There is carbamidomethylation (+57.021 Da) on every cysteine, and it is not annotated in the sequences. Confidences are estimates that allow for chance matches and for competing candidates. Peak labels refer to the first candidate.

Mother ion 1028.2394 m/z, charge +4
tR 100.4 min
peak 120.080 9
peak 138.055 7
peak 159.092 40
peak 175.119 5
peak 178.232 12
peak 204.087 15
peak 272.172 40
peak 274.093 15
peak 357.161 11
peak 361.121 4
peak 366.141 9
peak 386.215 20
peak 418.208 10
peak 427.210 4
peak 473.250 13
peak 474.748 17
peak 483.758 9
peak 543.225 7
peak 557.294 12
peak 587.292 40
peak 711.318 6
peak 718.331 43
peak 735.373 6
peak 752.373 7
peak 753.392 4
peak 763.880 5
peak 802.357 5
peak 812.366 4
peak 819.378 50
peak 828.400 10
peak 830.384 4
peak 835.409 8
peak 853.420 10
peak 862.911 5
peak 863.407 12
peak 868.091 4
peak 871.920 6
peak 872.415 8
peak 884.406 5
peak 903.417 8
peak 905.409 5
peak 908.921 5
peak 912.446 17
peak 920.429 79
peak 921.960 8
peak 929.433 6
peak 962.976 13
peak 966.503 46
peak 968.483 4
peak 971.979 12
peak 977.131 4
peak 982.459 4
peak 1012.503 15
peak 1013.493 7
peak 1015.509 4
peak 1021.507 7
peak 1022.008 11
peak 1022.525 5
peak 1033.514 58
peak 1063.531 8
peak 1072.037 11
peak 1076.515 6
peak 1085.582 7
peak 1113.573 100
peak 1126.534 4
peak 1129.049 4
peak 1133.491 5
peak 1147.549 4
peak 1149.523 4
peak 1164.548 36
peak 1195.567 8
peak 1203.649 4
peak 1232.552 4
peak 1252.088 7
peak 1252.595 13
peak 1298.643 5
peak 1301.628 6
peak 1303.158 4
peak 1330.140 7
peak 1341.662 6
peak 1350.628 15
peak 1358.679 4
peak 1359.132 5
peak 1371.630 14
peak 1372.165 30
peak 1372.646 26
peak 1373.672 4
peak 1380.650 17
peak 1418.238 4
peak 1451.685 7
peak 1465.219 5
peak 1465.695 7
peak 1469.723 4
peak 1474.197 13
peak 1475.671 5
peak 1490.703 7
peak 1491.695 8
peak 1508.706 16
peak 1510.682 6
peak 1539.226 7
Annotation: 175.119 y1, 272.172 y2, 386.215 y3, 473.250 y4, 587.292 y5, 718.331 y6, 819.378 y7, 920.429 y8, 1033.514 y9, 1164.548 y10, 1350.628 y11, 1451.685 y12, 1508.706 y13, 752.373 b6, 853.420 b7, 427.210 b7 2+, 966.503 b8, 483.758 b8 2+, 1113.573 b9, 557.294 b9 2+, 1341.662 b11, 1469.723 b12, 735.373 b12 2+, 763.880 b13 2+, 828.400 b14 2+, 871.920 b15 2+, 971.979 b17 2+, 1021.507 b18 2+, 1072.037 b19 2+, 1252.088 b22 2+, 1301.628 b23 2+, 868.091 b23 3+, 1330.140 b24 2+, 1380.650 b25 2+, 1539.226 b27 2+, 802.357 y7-NH3, 1015.509 y9-H2O, 1490.703 y13-H2O, 1491.695 y13-NH3, 835.409 b7-H2O, 418.208 b7-H2O 2+, 474.748 b8-H2O 2+, 862.911 b15-H2O 2+, 863.407 b15-NH3 2+, 912.446 b16-H2O 2+, 962.976 b17-H2O 2+, 1012.503 b18-H2O 2+, 1063.531 b19-NH3 2+, 1129.049 b20-NH3 2+, 1371.630 b25-H2O 2+, 1372.165 b25-NH3 2+, 1085.582 a9, 357.161 internal PMQ, 361.121 internal MDN, 543.225 internal PMQGE, 120.080 immonium F, 159.092 immonium W, 872.415 b15 2+ isotope, 1022.008 b18 2+ isotope, 1252.595 b22 2+ isotope
Ranked matches:
  RHEDTLTLFPMQGESVTVTMDNVGTWMLTTMNSNPR | 99%
Mods: none
Chemical formula: C174H277N49O58S4
Error: +4.1 ppm
Order not fixed by the main ion series: R1-L6, P10-M11, V16-T17, M20-N22

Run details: Peptides were generated by digestion with trypsin. The fragmentation method was HCD, and the measurements were made on Orbitrap Fusion Lumos.